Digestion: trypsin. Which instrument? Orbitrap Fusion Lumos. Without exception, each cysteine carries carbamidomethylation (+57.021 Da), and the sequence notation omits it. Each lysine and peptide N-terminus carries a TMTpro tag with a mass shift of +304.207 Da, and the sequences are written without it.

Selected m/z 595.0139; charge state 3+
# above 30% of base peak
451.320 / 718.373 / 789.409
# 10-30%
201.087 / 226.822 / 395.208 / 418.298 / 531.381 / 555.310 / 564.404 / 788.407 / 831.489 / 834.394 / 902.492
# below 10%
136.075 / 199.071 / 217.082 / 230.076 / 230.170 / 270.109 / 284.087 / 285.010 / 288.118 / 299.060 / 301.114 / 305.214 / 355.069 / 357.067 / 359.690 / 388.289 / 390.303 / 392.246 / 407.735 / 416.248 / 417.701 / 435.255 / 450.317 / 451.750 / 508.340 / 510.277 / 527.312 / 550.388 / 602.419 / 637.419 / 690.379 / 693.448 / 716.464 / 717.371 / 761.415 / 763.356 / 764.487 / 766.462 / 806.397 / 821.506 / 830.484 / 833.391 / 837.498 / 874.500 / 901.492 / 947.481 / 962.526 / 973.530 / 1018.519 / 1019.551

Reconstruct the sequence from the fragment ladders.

The neutral mass is 1782.020 Da for the 3+ precursor at m/z 595.0139.

In the y series, reading runs from the C-terminus and begins at water plus a proton (19.018):
y1 451.320: +432.302 = K(+304.21)
y2 564.404: +113.084 = L/I
y3 693.448: +129.044 = E
y4 764.487: +71.039 = A
y5 821.506: +57.019 = G
What remains between the final y ion and the whole peptide (MH+)? 961.52 = a gap, left open

Reading the b ions from the N-terminus, with a proton (1.007) as the start:
b1 418.298: +417.291 = L/I with the terminal +304.21
b2 531.381: +113.083 = L/I
b3 602.419: +71.038 = A
b4 716.464: +114.045 = N
b5 831.489: +115.025 = D
b6 962.526: +131.037 = M
b7 1019.551: +57.025 = G

IIANDMGAEIK is the matched peptide, and its calculated mass is 1782.021 Da. Caveat: nothing in these steps tells L from I.

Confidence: confident
Labelled peaks: 451.320 = y1, 831.489 = b5, 531.381 = b2, 564.404 = y2, 418.298 = b1, 602.419 = b3, 693.448 = y3, 305.214 = intact tag, 821.506 = y5, 301.114 = AND internal, 716.464 = b4, 390.303 = a1, 1019.551 = b7, 764.487 = y4, 962.526 = b6